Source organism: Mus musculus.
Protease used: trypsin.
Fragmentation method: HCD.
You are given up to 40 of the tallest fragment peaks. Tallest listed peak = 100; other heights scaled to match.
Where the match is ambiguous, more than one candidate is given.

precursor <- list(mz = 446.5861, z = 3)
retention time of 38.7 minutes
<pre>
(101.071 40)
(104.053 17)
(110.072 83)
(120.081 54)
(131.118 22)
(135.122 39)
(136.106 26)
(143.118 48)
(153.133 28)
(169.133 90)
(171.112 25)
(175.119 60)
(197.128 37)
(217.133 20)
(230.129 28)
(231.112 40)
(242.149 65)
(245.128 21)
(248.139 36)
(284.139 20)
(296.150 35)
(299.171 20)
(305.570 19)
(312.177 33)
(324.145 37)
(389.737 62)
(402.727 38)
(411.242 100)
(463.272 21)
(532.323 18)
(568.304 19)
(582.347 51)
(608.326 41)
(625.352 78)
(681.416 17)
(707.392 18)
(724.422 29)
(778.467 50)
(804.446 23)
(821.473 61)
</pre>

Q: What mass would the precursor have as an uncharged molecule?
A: Applying (m/z − 1.00728) × 3 yields 1336.736 Da.

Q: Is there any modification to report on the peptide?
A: Yes; citrullination on R9.

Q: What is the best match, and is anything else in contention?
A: AGLQFPVGR(+0.98)VHR
Match confidence: 0.90

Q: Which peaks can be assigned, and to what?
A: [(101.071, "a2"), (110.072, "Imm-H"), (120.081, "Imm-F"), (143.118, "internal-GL-CO"), (169.133, "internal-PV-CO"), (171.112, "internal-GL"), (175.119, "y1"), (197.128, "internal-PV"), (217.133, "internal-FP-CO"), (242.149, "b3"), (245.128, "internal-FP"), (299.171, "internal-GLQ"), (312.177, "y2"), (402.727, "y7-NH3^2+"), (411.242, "y3"), (608.326, "y5-NH3"), (625.352, "y5"), (707.392, "y6-NH3"), (724.422, "y6"), (804.446, "y7-NH3"), (821.473, "y7")]